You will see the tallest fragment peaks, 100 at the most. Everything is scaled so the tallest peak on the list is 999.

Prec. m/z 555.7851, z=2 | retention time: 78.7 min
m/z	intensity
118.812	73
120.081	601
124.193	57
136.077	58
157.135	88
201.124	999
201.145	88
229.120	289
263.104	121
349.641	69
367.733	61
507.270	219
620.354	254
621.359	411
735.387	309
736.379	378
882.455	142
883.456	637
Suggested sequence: DLFDIANFR
How sure: 0.99
PTMs: none | Chemical formula: C51H75N13O15 | Precursor error: +4.6 ppm | Explained intensity: 60% | Protein: Malonyl CoA-acyl carrier protein transacylase, mitochondrial (MCT1, Q12283) | Position in protein: 122-130 | Species: Saccharomyces cerevisiae | Measured neutral mass: 1109.556 Da | Order not shown by the fragments: D1-L2, A6-R9
Interpreted peaks: y_4 (507.270) | y_5 (620.354) | y_6 (735.387) | y_7 (882.455) | b_2 (229.120) | a_2 (201.124) | int FD (263.104) | Imm-F (120.081)

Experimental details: The biological material was derived from Saccharomyces cerevisiae. Sample conditions: material: mitochondria; genotype: wild type; method: Orbitrap Exploris 480, DDA positive mode. Enzymatic digestion was performed using trypsin. These are HCD spectra.